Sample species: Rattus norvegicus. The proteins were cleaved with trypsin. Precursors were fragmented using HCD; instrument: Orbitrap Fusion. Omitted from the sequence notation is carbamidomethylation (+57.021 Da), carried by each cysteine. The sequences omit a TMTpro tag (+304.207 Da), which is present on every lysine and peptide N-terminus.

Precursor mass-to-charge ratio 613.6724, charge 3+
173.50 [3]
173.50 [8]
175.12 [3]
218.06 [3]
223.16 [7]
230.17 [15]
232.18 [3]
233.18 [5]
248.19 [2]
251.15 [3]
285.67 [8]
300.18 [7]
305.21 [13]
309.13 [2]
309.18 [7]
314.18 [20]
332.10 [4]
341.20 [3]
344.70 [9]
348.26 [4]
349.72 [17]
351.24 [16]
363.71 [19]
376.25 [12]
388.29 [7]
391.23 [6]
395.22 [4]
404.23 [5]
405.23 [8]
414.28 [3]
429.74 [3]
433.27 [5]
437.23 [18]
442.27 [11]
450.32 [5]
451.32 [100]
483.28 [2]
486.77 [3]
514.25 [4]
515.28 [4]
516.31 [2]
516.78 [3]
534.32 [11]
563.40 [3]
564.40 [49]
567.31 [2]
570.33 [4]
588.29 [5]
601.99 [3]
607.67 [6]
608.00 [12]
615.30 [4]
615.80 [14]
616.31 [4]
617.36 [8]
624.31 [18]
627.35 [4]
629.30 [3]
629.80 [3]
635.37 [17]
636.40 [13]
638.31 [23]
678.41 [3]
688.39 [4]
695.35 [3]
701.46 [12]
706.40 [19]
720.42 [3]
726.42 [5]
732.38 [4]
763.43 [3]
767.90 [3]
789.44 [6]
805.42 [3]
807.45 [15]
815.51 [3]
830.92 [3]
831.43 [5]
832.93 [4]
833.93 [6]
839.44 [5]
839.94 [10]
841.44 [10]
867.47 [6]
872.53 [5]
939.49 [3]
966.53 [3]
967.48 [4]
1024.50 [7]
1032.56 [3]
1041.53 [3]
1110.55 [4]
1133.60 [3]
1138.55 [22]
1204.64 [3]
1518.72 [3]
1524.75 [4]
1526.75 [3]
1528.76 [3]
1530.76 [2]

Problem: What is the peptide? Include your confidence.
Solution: AGTTATCGNHIK (99%)

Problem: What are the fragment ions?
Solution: 451.32 y1, 564.40 y2, 701.46 y3, 351.24 y3^2, 815.51 y4, 872.53 y5, 1032.56 y6, 516.78 y6^2, 1133.60 y7, 567.31 y7^2, 1204.64 y8, 732.38 y11^2, 376.25 b1, 433.27 b2, 534.32 b3, 635.37 b4, 706.40 b5, 807.45 b6, 967.48 b7, 1024.50 b8, 1138.55 b9, 638.31 b10^2, 516.31 b3-18, 617.36 b4-18, 688.39 b5-18, 789.44 b6-18, 629.30 b10-18^2, 629.80 b10-17^2, 348.26 a1, 678.41 a5, 939.49 a7, 1110.55 a9, 607.67 prec-18^3, 608.00 prec-17^3, 223.16 int(HI-28), 251.15 int(HI), 309.13 int(GNH), 332.10 int(CGN), 305.21 intact tag

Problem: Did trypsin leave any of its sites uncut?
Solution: The peptide contains none.

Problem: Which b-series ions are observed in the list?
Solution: b1, b2, b3, b4, b5, b6, b7, b8, b9 and b10.

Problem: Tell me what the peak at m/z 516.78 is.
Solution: m/z 516.78 = y6^2; the last 6 residues (CGNHIK), charge 2+.

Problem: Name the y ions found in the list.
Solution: y1, y2, y3, y4, y5, y6, y7, y8 and y11.